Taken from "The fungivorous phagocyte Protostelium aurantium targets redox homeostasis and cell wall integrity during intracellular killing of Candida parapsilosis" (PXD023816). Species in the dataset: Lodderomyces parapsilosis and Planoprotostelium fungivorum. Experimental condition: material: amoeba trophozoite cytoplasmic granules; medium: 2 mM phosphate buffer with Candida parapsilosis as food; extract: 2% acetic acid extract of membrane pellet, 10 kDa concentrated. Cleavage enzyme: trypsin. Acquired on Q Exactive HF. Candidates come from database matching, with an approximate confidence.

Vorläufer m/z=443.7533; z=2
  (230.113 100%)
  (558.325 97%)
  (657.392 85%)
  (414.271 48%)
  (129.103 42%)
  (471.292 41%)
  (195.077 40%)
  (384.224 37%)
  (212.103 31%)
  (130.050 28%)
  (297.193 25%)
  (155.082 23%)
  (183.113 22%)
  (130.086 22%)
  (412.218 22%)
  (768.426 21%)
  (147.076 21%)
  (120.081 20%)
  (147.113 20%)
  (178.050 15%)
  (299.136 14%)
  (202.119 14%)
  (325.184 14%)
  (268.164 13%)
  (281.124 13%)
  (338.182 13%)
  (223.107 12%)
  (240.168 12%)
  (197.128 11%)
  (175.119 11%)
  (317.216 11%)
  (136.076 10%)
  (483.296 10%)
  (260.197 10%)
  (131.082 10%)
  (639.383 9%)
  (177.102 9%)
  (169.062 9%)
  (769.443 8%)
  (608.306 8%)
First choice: TQVSGPGIK
Assignment confidence: high, 99%
Modifications: none; Monoisotopic mass: 885.4920 Da; Precursor mass error: +0.1 ppm; Bonds covered: 7 of 8; Taxon: Planoprotostelium fungivorum; Observed mass: 885.492 Da
Fragment matches: 230.11 (b2); 558.33 (y6); 657.39 (y7); 414.27 (y4); 129.10 (y1-H2O); 471.29 (y5); 384.22 (y8-H2O(2+)); 212.10 (b2-H2O); 155.08 (int. GP); 130.09 (y1-NH3); 768.43 (y8-NH3); 147.11 (y1); 299.14 (int. SGPG); 202.12 (a2); 325.18 (int. GPGI); 268.16 (int. PGI); 317.22 (y3); 260.20 (y2); 639.38 (y7-H2O)